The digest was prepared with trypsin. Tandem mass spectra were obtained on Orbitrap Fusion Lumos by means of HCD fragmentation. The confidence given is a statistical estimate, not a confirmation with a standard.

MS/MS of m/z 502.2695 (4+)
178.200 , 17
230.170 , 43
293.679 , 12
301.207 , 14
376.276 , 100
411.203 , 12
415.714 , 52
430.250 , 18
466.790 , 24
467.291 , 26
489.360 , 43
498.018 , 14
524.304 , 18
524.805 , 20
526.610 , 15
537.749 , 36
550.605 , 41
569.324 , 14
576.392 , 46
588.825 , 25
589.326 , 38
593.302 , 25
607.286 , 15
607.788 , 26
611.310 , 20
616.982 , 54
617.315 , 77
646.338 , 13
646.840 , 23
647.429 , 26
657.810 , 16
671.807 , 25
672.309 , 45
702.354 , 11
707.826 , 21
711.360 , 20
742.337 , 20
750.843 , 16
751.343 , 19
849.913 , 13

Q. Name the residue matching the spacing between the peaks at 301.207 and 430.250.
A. The residue matching the gap of 129.043 is glutamate (E), residue mass 129.043.

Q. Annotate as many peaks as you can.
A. 376.276 y1, 489.360 y2, 576.392 y3, 647.429 y4, 466.790 y6²⁺, 524.304 y7²⁺, 588.825 y8²⁺, 646.338 y9²⁺, 301.207 b1, 430.250 b2, 293.679 b3²⁺, 415.714 b5²⁺, 537.749 b7²⁺, 569.324 b3-NH3, 607.286 b8-NH3²⁺, 671.807 b9-NH3²⁺, 750.843 b11-NH3²⁺, 498.018 parent-NH3⁴⁺, 230.170 whole tag, 467.291 y6²⁺ iso1, 524.805 y7²⁺ iso1, 751.343 b11-NH3²⁺ iso1

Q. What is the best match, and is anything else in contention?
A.
1) (+229.16)-AEREDEDREASLK(+229.16) | 99%

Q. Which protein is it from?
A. Kinesin family member 13B (Kif13b, A0A286YCV9), residues 551 to 563.